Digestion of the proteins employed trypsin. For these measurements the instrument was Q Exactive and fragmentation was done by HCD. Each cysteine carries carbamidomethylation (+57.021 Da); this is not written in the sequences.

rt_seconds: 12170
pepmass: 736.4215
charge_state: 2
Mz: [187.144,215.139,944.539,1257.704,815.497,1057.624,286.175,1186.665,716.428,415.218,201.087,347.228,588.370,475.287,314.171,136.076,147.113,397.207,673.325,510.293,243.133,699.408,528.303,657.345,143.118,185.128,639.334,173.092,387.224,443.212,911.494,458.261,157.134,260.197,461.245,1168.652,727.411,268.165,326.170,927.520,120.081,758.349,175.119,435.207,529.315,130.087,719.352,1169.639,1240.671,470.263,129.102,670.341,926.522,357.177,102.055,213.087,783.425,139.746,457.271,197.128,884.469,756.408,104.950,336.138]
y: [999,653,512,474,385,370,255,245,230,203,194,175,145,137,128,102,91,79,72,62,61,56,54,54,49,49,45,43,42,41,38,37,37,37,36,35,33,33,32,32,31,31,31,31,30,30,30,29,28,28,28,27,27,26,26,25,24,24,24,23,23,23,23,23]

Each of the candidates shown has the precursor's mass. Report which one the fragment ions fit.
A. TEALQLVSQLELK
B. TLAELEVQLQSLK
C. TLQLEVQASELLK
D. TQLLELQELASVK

Option B. Looking at matched b and y ions, we get 5 for A, 19 for B, 4 for C and 1 for D.

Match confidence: 99%
Explained peaks: 102.055 immonium E | 129.102 y1-H2O | 130.087 y1-NH3 | 147.113 y1 | 157.134 int(LA-CO) | 173.092 int(AE-CO) | 185.128 int(LA) | 187.144 a2 | 197.128 b2-H2O | 201.087 int(AE) | 215.139 b2 | 243.133 int(EL) | 260.197 y2 | 268.165 b3-H2O | 286.175 b3 | 314.171 int(LAE) | 347.228 y3 | 357.177 int(EVQ) | 387.224 a4 | 397.207 b4-H2O | 415.218 b4 | 443.212 int(AELE) | 457.271 y4-H2O | 458.261 y4-NH3 | 470.263 int(LEVQ) | 475.287 y4 | 510.293 b5-H2O | 528.303 b5 | 529.315 y9^2+ | 588.370 y5 | 639.334 b6-H2O | 657.345 b6 | 699.408 y6-NH3 | 716.428 y6 | 727.411 parent-H2O^2+ | 756.408 b7 | 815.497 y7 | 884.469 b8 | 926.522 y8-H2O | 927.520 y8-NH3 | 944.539 y8 | 1057.624 y9 | 1168.652 y10-H2O | 1169.639 y10-NH3 | 1186.665 y10 | 1240.671 y11-NH3 | 1257.704 y11